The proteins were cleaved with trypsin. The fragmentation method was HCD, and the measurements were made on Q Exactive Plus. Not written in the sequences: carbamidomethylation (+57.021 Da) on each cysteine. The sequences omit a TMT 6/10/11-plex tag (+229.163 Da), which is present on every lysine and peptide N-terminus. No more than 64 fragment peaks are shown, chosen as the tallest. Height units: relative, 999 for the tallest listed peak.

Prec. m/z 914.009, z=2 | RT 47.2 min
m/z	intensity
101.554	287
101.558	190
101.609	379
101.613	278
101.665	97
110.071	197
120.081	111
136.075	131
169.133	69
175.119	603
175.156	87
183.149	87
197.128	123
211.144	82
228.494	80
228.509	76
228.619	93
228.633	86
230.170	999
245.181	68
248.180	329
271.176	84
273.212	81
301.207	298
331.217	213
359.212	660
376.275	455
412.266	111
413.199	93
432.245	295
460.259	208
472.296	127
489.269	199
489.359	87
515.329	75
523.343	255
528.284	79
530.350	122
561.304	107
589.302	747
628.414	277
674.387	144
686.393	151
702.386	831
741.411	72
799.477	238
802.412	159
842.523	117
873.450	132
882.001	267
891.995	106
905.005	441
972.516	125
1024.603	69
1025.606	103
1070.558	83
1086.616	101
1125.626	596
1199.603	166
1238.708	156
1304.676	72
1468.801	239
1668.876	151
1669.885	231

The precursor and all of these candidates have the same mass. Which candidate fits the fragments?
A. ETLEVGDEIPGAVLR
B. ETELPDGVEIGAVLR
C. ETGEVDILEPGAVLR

Answer: B
Matched b and y ions by option: 7 for A, 12 for B and 6 for C.

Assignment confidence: 99%
Peak assignments: 230.170 tag ion, 702.386 b(4), 589.302 b(3), 359.212 b(1), 175.119 y(1), 1125.626 y(11), 905.005 precursor-18^2, 628.414 y(6), 1468.801 y(14), 331.217 a(1), 460.259 b(2), 1199.603 b(9), 1238.708 y(12), 674.387 a(4), 561.304 a(3), 271.176 y(2)-17, 1070.558 b(8), 515.329 y(5)